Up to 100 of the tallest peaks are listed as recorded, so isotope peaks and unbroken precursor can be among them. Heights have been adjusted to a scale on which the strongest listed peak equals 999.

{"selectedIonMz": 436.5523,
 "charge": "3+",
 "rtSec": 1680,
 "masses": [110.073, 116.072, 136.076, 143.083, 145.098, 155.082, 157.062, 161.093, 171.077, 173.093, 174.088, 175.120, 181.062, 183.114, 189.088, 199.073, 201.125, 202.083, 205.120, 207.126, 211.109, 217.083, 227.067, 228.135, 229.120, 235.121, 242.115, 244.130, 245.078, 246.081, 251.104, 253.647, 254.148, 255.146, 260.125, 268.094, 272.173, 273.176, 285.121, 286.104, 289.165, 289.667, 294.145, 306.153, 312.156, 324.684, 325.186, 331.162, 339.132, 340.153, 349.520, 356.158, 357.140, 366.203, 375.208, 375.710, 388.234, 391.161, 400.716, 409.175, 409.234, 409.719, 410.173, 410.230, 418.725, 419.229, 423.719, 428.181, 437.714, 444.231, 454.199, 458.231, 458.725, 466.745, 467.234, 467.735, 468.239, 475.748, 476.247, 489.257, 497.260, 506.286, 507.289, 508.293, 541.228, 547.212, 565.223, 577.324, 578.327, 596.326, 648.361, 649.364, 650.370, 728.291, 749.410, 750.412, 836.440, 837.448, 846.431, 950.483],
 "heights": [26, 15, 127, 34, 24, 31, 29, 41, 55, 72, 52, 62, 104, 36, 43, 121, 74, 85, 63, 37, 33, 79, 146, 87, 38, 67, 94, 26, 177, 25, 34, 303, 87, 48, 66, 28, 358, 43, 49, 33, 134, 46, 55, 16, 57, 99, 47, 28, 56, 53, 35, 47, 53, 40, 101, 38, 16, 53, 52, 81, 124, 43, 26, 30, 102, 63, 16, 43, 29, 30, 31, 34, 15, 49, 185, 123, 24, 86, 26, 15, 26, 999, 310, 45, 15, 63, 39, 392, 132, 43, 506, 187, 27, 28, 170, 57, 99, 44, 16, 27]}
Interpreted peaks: 175.120 -> y1 | 272.173 -> y2 | 409.234 -> y3 | 205.120 -> y3^2 | 506.286 -> y4 | 253.647 -> y4^2 | 577.324 -> y5 | 289.165 -> y5^2 | 648.361 -> y6 | 324.684 -> y6^2 | 749.410 -> y7 | 375.208 -> y7^2 | 836.440 -> y8 | 418.725 -> y8^2 | 950.483 -> y9 | 475.748 -> y9^2 | 245.078 -> b2 | 255.146 -> y2-NH3 | 489.257 -> y4-NH3 | 366.203 -> y7-H2O^2 | 409.719 -> y8-H2O^2 | 466.745 -> y9-H2O^2 | 467.234 -> y9-NH3^2 | 227.067 -> b2-H2O | 340.153 -> b3-H2O | 454.199 -> b4-H2O | 541.228 -> b5-H2O | 217.083 -> a2 | 143.083 -> int. AA | 145.098 -> int. TA-CO | 155.082 -> int. TA-H2O | 161.093 -> int. ST-CO | 171.077 -> int. ST-H2O | 173.093 -> int. TA | 174.088 -> int. NS-CO | 189.088 -> int. ST | 201.125 -> int. DL-CO | 202.083 -> int. NS | 207.126 -> int. PH-CO | 228.135 -> int. LN | 229.120 -> int. DL | 235.121 -> int. PH | 242.115 -> int. STA-H2O | 244.130 -> int. TAA | 260.125 -> int. STA | 331.162 -> int. STAA | 110.073 -> Imm-H | 246.081 -> b2 M+1 | 254.148 -> y4^2 M+1 | 273.176 -> y2 M+1 | 289.667 -> y5^2 M+1 | 325.186 -> y6^2 M+1 | 375.710 -> y7^2 M+1 | 419.229 -> y8^2 M+1 | 467.735 -> y9-NH3^2 M+1 | 468.239 -> y9-NH3^2 M+2 | 476.247 -> y9^2 M+1 | 507.289 -> y4 M+1 | 508.293 -> y4 M+2 | 578.327 -> y5 M+1 | 649.364 -> y6 M+1 | 650.370 -> y6 M+2 | 750.412 -> y7 M+1 | 837.448 -> y8 M+1
First choice: Q(deam)DLNSTAAPHPR
Assignment confidence: near certain
Elemental formula: C54H86N18O20
Calculated mass: 1306.6266 Da
From protein: Snurportin-1 (SNUPN, O95149)
Protein's organism: Homo sapiens
Observed mass: 1306.635 Da
Residues whose order the peaks leave open: Q1-D2

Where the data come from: Sample origin: Homo sapiens. Fragmentation by HCD.